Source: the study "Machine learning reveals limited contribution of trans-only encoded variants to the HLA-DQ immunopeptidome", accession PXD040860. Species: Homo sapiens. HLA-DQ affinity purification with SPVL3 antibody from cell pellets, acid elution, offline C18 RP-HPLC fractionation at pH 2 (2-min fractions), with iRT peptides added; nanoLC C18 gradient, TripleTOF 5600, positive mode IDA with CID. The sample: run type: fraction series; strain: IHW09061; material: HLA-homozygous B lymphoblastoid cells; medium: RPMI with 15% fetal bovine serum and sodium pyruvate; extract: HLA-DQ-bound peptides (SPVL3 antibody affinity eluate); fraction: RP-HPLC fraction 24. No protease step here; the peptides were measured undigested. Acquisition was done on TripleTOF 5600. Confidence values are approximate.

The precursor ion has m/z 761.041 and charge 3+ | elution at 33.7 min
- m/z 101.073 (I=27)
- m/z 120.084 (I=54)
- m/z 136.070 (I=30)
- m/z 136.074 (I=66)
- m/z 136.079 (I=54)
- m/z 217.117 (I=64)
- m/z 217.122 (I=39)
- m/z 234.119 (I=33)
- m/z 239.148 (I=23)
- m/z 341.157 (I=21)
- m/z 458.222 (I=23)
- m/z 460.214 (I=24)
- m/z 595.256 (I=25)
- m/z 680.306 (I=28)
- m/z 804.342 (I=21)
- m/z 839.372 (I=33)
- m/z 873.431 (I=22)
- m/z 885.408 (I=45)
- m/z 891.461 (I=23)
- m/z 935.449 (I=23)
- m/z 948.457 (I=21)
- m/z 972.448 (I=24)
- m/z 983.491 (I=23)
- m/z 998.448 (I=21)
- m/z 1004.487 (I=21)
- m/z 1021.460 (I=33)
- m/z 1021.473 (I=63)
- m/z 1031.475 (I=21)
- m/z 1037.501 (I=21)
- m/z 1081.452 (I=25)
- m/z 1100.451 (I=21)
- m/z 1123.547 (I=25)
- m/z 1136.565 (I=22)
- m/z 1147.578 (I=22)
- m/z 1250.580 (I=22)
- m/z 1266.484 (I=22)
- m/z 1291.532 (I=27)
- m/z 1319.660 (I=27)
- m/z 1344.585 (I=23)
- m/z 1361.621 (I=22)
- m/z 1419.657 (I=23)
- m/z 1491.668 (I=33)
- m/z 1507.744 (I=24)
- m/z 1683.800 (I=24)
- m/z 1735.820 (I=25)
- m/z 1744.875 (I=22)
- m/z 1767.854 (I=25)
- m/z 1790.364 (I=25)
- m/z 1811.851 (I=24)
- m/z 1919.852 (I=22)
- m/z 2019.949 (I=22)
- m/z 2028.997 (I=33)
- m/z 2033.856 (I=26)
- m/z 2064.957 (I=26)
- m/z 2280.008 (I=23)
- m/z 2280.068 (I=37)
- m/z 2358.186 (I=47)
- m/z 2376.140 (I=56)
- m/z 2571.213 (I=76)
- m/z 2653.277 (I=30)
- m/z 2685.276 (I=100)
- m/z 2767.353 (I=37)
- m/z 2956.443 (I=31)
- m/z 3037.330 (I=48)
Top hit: NFDLNRNFPDQFVQITDPT
Match probability: 0.90
Other possibilities: none
PTMs: none; Molecular formula: C102H149N27O33; Theoretical neutral mass: 2280.0811 Da; Protein match: Carboxypeptidase D (CPD, O75976); Residues: 630-648; Species: Homo sapiens; Precursor neutral mass: 2280.101 Da
Fragment assignments: 217.12 y2 | 1021.47 b8 | 234.12 a2 | 1491.67 b12-NH3 | 2064.96 b17 | 1735.82 b14 | 1344.59 b11-NH3 | 1361.62 b11 | 2019.95 y17